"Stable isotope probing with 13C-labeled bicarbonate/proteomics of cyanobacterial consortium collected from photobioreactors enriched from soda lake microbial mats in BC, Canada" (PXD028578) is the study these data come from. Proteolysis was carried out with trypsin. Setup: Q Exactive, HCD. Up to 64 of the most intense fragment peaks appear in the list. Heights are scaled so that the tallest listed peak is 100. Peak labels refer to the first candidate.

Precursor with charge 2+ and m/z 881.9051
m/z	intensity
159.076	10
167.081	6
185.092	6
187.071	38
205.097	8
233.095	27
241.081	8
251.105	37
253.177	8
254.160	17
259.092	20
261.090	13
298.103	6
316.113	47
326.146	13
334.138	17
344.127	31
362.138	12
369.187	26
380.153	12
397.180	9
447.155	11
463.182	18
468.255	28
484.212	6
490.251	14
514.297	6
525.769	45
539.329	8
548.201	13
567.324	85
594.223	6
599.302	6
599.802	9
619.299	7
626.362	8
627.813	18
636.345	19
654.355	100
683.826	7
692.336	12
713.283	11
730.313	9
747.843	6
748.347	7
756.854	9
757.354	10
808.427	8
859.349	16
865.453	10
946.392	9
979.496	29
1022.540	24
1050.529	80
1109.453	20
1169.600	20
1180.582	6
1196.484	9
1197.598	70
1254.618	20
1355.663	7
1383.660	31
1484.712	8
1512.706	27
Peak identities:
ion	m/z
y2 +MT	251.105
y6	713.283
y11	1109.453
y12 +S	1196.484
b2 +RP	254.160
b3 +D	369.187
b4 +V	468.255
b5 +V	567.324
b6 +S	654.355
b8 +PG	808.427
b9 +G	865.453
b10 +N	979.496
b10(2+)	490.251
b11 +A	1050.529
b11(2+)	525.769
b12 +F	1197.598
b12(2+)	599.302
b13 +G	1254.618
b13(2+)	627.813
b14 +E	1383.660
b14(2+)	692.336
b15 +E	1512.706
b15(2+)	756.854
y2-H2O	233.095
y3-H2O	362.138
y5-H2O	548.201
b6-H2O	636.345
b12-NH3	1180.582
b13-NH3(2+)	619.299
b14-NH3(2+)	683.826
b15-H2O(2+)	747.843
b15-NH3(2+)	748.347
a5	539.329
a6	626.362
a11	1022.540
a12	1169.600
a14	1355.663
a15	1484.712
internal GE-CO	159.076
internal SP-H2O	167.081
internal SP	185.092
internal GE	187.071
internal FG	205.097
internal EE-H2O	241.081
internal EE	259.092
internal EM	261.090
internal GEE-H2O	298.103
internal GEE	316.113
internal PGGN	326.146
internal FGE	334.138
internal PGGNA	397.180
internal GEEM	447.155
internal FGEE	463.182
b12(2+) M+1	599.802
b15(2+) M+1	757.354
Leading candidate: RPDVVSPGGNAFGEEMT
Confidence in the match: high, 99%
PTMs: none | Chemical formula: C74H115N21O27S | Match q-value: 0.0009 | Observed mass: 1761.796 Da | Specificity: one end was not made by the enzyme